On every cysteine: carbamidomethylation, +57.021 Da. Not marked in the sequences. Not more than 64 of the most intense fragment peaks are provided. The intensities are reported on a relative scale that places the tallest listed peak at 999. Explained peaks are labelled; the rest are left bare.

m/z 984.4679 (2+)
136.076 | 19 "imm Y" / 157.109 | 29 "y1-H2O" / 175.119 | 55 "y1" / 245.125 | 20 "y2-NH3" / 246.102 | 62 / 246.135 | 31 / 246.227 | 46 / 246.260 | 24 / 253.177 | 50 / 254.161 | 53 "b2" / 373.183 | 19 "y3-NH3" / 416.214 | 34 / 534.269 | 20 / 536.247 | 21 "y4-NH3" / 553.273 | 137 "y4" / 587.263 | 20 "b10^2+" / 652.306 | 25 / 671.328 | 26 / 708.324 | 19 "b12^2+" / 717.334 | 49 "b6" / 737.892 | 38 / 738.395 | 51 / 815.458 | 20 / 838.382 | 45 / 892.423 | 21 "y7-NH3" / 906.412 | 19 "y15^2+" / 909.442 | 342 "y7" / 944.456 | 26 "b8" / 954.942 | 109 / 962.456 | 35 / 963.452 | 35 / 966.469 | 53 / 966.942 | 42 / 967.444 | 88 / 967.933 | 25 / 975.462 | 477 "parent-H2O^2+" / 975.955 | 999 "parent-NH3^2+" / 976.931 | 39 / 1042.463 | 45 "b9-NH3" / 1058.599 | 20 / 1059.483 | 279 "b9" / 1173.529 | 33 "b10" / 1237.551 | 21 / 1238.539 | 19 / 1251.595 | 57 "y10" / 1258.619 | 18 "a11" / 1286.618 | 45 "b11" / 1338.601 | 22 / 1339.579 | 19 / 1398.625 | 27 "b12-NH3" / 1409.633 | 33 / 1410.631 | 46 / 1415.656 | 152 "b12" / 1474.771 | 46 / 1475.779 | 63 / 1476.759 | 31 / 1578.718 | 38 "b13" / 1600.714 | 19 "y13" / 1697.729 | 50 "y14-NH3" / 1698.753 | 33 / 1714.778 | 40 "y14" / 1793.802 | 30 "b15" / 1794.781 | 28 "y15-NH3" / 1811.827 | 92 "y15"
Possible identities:
#1 RPNYGELNDNIEYQSR (confident)
Mods: none | Chemical formula: C83H126N26O30 | Order not shown by the fragments: Y4-E6, L7-N8, Q14-S15

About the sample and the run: Taxon: Segatella baroniae B14. Enzyme: trypsin. Which instrument and fragmentation? Q Exactive HF and HCD.